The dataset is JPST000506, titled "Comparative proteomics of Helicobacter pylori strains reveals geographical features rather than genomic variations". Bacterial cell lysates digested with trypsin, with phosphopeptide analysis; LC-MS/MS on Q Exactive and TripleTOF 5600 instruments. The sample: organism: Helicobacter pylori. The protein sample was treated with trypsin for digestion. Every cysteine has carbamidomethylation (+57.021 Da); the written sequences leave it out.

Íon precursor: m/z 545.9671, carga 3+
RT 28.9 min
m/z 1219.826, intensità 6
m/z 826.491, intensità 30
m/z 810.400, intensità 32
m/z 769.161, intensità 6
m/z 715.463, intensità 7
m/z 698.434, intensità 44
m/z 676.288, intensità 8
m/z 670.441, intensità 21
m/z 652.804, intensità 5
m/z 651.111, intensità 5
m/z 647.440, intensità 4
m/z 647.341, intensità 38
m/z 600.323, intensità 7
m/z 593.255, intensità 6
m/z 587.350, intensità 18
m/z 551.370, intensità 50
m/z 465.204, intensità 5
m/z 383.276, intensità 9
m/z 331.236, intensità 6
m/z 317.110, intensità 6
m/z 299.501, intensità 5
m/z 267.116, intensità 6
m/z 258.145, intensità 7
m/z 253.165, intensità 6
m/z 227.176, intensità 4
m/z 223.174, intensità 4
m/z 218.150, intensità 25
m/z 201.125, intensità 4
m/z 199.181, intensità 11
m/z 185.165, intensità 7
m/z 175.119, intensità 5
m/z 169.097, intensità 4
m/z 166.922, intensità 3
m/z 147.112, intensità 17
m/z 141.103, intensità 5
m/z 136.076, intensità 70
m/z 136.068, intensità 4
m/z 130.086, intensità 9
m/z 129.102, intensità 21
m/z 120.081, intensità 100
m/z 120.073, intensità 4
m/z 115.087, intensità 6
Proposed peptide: LLRPAFQYSDNIAK 0.99
Theoretical neutral mass: 1634.8780 Da; Precursor error: +0.9 ppm; Intensity explained: 79%; Bond coverage: 9 of 13; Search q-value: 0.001; Specificity: one end was not made by the enzyme
Fragment ions: imm F 120.081; imm Y 136.076; b5+ 551.370; b6+ 698.434; y6+ 647.341; y7+ 810.400; b7+ 826.491; y2+ 218.150; y1-H2O+ 129.102; a6+ 670.441; y1+ 147.112; a2+ 199.181; b3+ 383.276; y1-NH3+ 130.086; int(SDN) 317.110; y3+ 331.236; int(PA-CO) 141.103; int(PA) 169.097; b2+ 227.176; y2-NH3+ 201.125